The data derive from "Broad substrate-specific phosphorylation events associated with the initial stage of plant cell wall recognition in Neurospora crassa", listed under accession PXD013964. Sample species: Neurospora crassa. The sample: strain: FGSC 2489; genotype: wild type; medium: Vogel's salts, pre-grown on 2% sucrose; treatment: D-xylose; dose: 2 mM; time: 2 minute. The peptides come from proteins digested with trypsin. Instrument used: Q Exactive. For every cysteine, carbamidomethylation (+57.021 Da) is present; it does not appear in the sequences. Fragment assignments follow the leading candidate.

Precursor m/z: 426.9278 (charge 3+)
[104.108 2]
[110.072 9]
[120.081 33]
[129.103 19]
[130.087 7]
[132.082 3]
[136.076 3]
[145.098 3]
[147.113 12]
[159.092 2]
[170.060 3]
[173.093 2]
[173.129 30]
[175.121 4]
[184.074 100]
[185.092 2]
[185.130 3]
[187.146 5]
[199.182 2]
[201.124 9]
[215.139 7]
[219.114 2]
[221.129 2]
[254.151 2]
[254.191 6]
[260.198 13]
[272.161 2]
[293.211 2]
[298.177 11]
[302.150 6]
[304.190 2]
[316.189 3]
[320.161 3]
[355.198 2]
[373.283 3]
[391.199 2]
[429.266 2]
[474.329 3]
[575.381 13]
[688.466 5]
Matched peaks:
147.113	y1 +K
260.198	y2 +L
373.283	y3 +L
187.146	y3++
474.329	y4 +T
575.381	y5 +T
688.466	y6 +I
201.124	b2 +SI
272.161	b3 +A
129.103	y1-H2O
130.087	y1-NH3
254.151	b3-H2O
355.198	b4-H2O
173.129	a2
145.098	int AT-CO
173.093	int AT
185.130	int IA
215.139	int IT
219.114	int FA
298.177	int ITT-H2O
302.150	int ATF-H2O
316.189	int ITT
320.161	int ATF
391.199	int ATFA
120.081	Imm-F
Ranked matches:
  SIATFAITTLLK (99%)
Chemical formula: C60H103N13O17; Theoretical neutral mass: 1277.7595 Da; Explained intensity: 58%; Cleavages seen: 8 of 11; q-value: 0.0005; Protein: Coatomer subunit gamma (NCU01992, Q7SFN9); Species: Neurospora crassa; Measured neutral mass: 1277.762 Da